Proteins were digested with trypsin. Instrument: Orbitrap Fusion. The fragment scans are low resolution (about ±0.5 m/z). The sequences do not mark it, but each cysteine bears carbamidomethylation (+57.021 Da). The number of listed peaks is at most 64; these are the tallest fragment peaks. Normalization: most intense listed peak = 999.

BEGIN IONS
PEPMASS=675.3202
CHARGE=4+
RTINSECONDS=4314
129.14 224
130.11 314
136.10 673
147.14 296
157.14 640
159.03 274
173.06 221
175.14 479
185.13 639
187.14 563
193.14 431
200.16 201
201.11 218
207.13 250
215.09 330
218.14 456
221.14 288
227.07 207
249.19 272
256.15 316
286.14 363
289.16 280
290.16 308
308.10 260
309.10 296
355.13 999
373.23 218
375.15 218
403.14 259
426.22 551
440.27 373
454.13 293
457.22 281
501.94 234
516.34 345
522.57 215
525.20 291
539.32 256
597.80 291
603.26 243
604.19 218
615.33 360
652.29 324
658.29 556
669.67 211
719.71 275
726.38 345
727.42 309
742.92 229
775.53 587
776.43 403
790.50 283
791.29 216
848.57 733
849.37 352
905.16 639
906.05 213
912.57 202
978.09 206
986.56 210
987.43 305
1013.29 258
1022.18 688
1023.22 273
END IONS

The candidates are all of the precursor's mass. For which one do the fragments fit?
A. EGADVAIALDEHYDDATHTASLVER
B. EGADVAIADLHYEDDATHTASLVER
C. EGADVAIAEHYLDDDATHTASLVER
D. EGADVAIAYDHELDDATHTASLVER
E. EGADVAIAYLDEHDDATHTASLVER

E, which is EGADVAIAYLDEHDDATHTASLVER.

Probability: 0.99
Fragment assignments: imm Y (136.10), y1-H2O (157.14), a2 (159.03), y1 (175.14), b2 (187.14), b4 (373.23), y3 (403.14), b5-H2O (454.13), y4 (516.34), b6-H2O (525.20), y5 (603.26), b12-H2O++ (615.33), y12++ or y17+++ (658.29), y19+++ (719.71), y13++ (726.38), y7 (775.53), y15++ (848.57), y16++ (905.16), y8 (912.57), y17++ (986.56), y18++ (1022.18)